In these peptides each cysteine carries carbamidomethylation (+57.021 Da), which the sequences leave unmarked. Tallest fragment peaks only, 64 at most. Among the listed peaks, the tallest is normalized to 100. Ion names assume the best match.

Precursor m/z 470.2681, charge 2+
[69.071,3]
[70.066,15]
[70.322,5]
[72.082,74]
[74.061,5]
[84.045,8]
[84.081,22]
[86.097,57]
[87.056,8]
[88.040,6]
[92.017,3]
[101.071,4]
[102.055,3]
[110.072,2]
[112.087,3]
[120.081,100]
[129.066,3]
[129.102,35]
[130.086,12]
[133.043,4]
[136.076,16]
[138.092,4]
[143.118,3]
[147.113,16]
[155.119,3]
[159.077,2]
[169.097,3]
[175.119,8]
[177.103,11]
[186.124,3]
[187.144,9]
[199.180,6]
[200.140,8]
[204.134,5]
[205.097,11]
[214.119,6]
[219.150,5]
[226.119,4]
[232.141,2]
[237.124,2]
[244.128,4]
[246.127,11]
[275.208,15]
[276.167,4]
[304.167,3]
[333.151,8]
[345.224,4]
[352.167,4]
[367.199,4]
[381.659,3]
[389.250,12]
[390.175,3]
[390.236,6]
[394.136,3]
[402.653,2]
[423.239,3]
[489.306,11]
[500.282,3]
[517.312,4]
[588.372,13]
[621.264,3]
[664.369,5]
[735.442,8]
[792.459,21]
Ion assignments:
y_1 +K 147.113
y_2 +K 275.208
y_3 +D 390.236
y_4 +V 489.306
y_5 +V 588.372
y_6 +F 735.442
y_7 +G 792.459
b_2 +FG 205.097
b_3 +F 352.167
y_1-H2O 129.102
y_1-NH3 130.086
a_2 177.103
internal DK 244.128
internal GFV 304.167
Imm-V 72.082
Imm-K-NH3 84.081
Imm-D 88.040
Imm-F 120.081
Proposed peptide: FGFVVDKK
Est. probability: 99%
PTMs: none
Calculated mass: 938.5226 Da
Error: -1.0 ppm
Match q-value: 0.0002
Protein: Large ribosomal subunit protein uL23 (rplW, A0A1J7BX85)
Residues: 23-30
Observed mass: 938.522 Da

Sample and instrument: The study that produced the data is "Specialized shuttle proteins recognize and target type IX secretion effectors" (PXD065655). In terms of species, the sample is from Flavobacterium johnsoniae. Sample details: strain: CJ1827 (streptomycin-resistant derivative of ATCC 17061); material: cell lysate; medium: Casitone Yeast Extract (CYE); extract: anti-GFP co-immunoprecipitation after DSSO cross-linking. The enzyme used for digestion was trypsin. The measurements were made on Q Exactive Plus. Where isotope peaks gave a fragment's charge, it was converted to its singly charged m/z.